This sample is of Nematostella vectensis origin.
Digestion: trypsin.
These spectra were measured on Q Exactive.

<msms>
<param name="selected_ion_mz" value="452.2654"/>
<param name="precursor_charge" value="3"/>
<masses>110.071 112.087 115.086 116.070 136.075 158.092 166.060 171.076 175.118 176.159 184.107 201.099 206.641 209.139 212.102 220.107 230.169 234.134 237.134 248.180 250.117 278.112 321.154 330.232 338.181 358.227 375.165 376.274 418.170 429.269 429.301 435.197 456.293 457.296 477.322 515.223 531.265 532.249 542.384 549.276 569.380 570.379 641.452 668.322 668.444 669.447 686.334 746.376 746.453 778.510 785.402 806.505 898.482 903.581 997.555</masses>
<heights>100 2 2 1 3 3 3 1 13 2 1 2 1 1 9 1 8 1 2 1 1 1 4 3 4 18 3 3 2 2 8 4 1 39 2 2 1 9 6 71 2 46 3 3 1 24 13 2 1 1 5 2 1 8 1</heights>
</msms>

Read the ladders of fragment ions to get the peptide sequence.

Given a precursor m/z of 452.2654 and a charge of 3+, the neutral mass equals 1353.774 Da.

Take water plus a proton (19.018) as the start and read the y series from the C-terminus:
y1 175.118: +156.100 = R
y2 338.181: +163.063 = Y
y4 549.276: +211.095 = possibly N + P
y5 686.334: +137.058 = H
y6 785.402: +99.068 = V
y7 898.482: +113.080 = L/I
y8 997.555: +99.073 = V
Last y -> MH+ (whole peptide): 357.23 = Q with the terminal +229.16

b ladder, starting at 1.007 for a proton, read from the N-terminus:
b1 358.227: +357.220 = Q with the terminal +229.16
b2 457.296: +99.069 = V
b3 570.379: +113.083 = L/I
b4 669.447: +99.068 = V
b5 806.505: +137.058 = H

So far the sequence reads [TMT6plex]-QVLVH{211.095}YR, with masses in place of the unread parts. L = Leu or Ile.

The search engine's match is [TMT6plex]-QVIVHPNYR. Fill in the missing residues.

- PN: calculated 211.096, observed 211.095
Its calculated mass is 1353.772 Da, and the precursor gives 1353.774.

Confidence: 0.99
Peak labels:
| m/z | ion |
|---|---|
| 175.118 | y1+ |
| 338.181 | y2+ |
| 549.276 | y4+ |
| 686.334 | y5+ |
| 785.402 | y6+ |
| 898.482 | y7+ |
| 997.555 | y8+ |
| 358.227 | b1+ |
| 457.296 | b2+ |
| 570.379 | b3+ |
| 669.447 | b4+ |
| 806.505 | b5+ |
| 158.092 | y1-NH3+ |
| 321.154 | y2-NH3+ |
| 435.197 | y3-NH3+ |
| 531.265 | y4-H2O+ |
| 532.249 | y4-NH3+ |
| 330.232 | a1+ |
| 429.301 | a2+ |
| 542.384 | a3+ |
| 641.452 | a4+ |
| 778.510 | a5+ |
| 184.107 | internal PN-CO |
| 209.139 | internal VH-CO |
| 212.102 | internal PN |
| 237.134 | internal VH |
| 250.117 | internal NY-CO |
| 278.112 | internal NY |
| 375.165 | internal PNY |
| 110.071 | imm(H) |
| 112.087 | imm(R-NH3) |
| 136.075 | imm(Y) |
| 230.169 | cleaved tag |